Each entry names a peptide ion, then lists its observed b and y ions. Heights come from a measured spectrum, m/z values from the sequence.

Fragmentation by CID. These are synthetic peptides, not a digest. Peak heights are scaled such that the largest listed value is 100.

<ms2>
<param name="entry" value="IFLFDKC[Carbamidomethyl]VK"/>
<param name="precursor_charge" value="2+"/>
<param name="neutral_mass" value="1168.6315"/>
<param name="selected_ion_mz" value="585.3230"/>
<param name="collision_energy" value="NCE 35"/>
<mz_array>909.486 455.247 796.402 528.781 261.160 534.307 649.334 374.244 636.339 1023.533 406.212 398.705 1056.555 924.465 764.434 521.312 246.181 462.736</mz_array>
<intensity_array>100 97 88 75 53 44 34 17 17 15 12 6 6 5 4 3 2 1</intensity_array>
<assignment>"y7" "y7^2+" "y6" "y8^2+" "b2" "y4" "y5" "b3" "b5" "b8" "y3" "y6^2+" "y8" "b7" "b6" "b4" "y2" "b7^2+"</assignment>
</ms2>

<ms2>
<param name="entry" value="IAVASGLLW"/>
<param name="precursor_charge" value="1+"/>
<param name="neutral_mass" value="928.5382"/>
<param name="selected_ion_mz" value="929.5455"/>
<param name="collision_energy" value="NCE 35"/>
<mz_array>725.456 612.372 499.287 442.266 646.356 575.319 745.424 355.234 318.181 284.197</mz_array>
<intensity_array>100 63 13 8 6 5 4 3 2 1</intensity_array>
<assignment>"b8" "b7" "b6" "b5" "y6" "y5" "y7" "b4" "y2" "b3"</assignment>
</ms2>

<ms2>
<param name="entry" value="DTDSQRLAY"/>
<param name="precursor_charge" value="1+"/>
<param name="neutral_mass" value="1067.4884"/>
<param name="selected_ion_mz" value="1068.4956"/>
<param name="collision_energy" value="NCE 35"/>
<mz_array>737.394 953.469 703.301 887.422 852.421 650.362 816.385 522.303</mz_array>
<intensity_array>100 88 9 8 5 3 3 2</intensity_array>
<assignment>"y6" "y8" "b6" "b8" "y7" "y5" "b7" "y4"</assignment>
</ms2>

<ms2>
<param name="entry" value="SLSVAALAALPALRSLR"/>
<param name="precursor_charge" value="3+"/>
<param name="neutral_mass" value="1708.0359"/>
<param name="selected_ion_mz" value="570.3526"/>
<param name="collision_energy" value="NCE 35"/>
<mz_array>754.967 661.917 626.398 534.338 498.819 590.880 406.759 463.301 711.427 201.123 713.419 458.261 642.382 784.456 897.540 288.155 529.298</mz_array>
<intensity_array>100 38 23 21 19 13 10 10 9 4 3 2 2 2 2 1 1</intensity_array>
<assignment>"y15^2+" "y13^2+" "y12^2+" "y10^2+" "y9^2+" "y11^2+" "y7^2+" "y8^2+" "b15^2+" "b2" "b8" "b5" "b7" "b9" "b10" "b3" "b6"</assignment>
</ms2>

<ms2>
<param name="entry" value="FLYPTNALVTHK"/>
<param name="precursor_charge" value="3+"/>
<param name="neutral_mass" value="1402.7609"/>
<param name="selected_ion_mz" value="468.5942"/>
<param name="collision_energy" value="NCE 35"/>
<mz_array>572.311 261.160 490.780 628.854 424.223 484.288 385.219</mz_array>
<intensity_array>100 11 11 6 3 2 1</intensity_array>
<assignment>"y10^2+" "b2" "y9^2+" "y11^2+" "b3" "y4" "y3"</assignment>
</ms2>

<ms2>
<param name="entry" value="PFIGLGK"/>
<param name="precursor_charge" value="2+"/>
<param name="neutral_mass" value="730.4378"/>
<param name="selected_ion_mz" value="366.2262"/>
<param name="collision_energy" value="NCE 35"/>
<mz_array>487.324 245.128 634.392 374.240 358.213 204.134 147.113 317.218 415.234 528.318 585.340</mz_array>
<intensity_array>100 43 41 24 8 7 4 3 3 3 3</intensity_array>
<assignment>"y5" "b2" "y6" "y4" "b3" "y2" "y1" "y3" "b4" "b5" "b6"</assignment>
</ms2>

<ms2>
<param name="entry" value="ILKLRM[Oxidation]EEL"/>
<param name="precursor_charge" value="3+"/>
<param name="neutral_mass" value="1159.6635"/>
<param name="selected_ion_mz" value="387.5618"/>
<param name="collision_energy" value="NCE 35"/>
<mz_array>515.292 524.297 467.755 468.354 227.175 132.102 450.770</mz_array>
<intensity_array>100 69 31 12 8 7 6</intensity_array>
<assignment>"b8^2+" "y8^2+" "y7^2+" "b4" "b2" "y1" "b7^2+"</assignment>
</ms2>